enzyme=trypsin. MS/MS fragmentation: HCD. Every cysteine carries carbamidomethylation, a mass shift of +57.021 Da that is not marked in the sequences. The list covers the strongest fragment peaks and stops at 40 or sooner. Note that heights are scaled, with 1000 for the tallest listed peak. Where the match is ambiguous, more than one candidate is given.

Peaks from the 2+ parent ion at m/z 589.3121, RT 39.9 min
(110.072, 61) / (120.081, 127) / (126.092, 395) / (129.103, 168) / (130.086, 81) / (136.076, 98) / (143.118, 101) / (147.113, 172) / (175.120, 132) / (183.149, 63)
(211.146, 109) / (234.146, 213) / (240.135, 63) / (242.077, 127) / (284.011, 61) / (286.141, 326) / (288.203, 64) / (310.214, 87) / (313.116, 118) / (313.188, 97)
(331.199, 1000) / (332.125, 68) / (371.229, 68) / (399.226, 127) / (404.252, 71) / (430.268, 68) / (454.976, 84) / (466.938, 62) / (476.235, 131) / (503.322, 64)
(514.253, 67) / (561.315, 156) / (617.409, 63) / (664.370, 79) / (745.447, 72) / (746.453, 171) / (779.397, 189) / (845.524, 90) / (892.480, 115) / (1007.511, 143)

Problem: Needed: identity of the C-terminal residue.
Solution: K (lysine).

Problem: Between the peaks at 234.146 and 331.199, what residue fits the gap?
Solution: The spacing comes out at 97.053. That corresponds to proline (P), residue mass 97.053.

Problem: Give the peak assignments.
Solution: y1 at 147.113, y2 at 234.146, y3 at 331.199, y4 at 430.268, y6 at 664.370, y7 at 779.397, y8 at 892.480, y9 at 1007.511, b2 at 286.141, b3 at 399.226, b4 at 514.253, y1-18 at 129.103, y1-17 at 130.086, y3-18 at 313.188, a1 at 143.118, a3 at 371.229, immonium F at 120.081

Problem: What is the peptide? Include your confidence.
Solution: [+42.0106]-KDIDSFVPSK
Estimated confidence: 99%